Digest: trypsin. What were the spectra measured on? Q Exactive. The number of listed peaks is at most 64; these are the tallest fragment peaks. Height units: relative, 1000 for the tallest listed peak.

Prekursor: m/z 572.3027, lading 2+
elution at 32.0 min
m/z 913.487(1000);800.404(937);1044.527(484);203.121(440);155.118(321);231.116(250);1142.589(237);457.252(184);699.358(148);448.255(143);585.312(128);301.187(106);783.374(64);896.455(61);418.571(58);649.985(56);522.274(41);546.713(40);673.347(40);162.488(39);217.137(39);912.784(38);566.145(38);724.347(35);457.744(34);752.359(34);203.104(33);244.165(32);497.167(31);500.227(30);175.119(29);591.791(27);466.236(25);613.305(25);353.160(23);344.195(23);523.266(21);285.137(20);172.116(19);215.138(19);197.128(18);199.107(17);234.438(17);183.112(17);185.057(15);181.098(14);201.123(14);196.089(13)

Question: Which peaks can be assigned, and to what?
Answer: 913.487 = y8, 800.404 = y7, 1044.527 = y9, 203.121 = a2, 231.116 = b2, 457.252 = y8++, 699.358 = y6, 448.255 = y4, 585.312 = y5, 301.187 = y3, 783.374 = y7-NH3, 896.455 = y8-NH3, 244.165 = y2, 500.227 = internal TNHF, 215.138 = internal IT, 197.128 = internal IT-H2O

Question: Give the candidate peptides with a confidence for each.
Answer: {"VMITNHFGPK": "99%"}

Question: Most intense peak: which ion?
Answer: It is y8 at m/z 913.487: the last 8 residues (ITNHFGPK), charge 1+.

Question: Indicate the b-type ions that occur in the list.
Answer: b2.

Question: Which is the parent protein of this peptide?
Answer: Sodium/potassium/calcium exchanger 4-like isoform X1 (LOC113060465, A0A6P6LNB1, Carassius auratus), residues 350 to 359; number of other genes with the same peptide: 1.